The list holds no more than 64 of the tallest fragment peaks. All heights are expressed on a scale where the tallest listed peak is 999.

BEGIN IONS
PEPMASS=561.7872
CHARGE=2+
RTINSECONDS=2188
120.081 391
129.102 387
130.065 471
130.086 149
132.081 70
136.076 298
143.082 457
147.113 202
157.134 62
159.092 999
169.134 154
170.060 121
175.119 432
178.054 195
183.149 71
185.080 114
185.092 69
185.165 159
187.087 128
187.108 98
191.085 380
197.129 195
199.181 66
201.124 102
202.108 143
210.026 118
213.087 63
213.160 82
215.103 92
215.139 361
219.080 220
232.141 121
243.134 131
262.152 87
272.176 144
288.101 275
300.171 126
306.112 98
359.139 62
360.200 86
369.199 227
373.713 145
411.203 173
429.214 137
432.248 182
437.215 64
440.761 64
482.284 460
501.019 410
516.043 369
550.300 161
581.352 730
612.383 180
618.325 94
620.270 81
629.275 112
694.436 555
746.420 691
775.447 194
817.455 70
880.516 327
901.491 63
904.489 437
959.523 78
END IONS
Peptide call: SMSAPVIFDR (confident)
Cleavages seen: 6 of 9
Source protein: Sorting nexin-2 (SNX2, O60749)
Protein positions: 117-126
Species: Homo sapiens
Precursor neutral mass: 1121.560 Da
Labelled peaks:
175.119 → y1
437.215 → y3
550.300 → y4
746.420 → y6
373.713 → y6++
817.455 → y7
904.489 → y8
219.080 → b2
306.112 → b3
288.101 → b3-H2O
359.139 → b4-H2O
191.085 → a2
120.081 → imm F

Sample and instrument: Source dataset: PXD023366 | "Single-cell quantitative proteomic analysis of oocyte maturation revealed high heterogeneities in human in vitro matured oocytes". The sample comes from Homo sapiens. Sample conditions: material: oocyte (single cell); time: germinal vesicle stage; treatment: none (immature). Proteins were cut into peptides with trypsin. MS instrument: Q Exactive HF | fragmentation: HCD.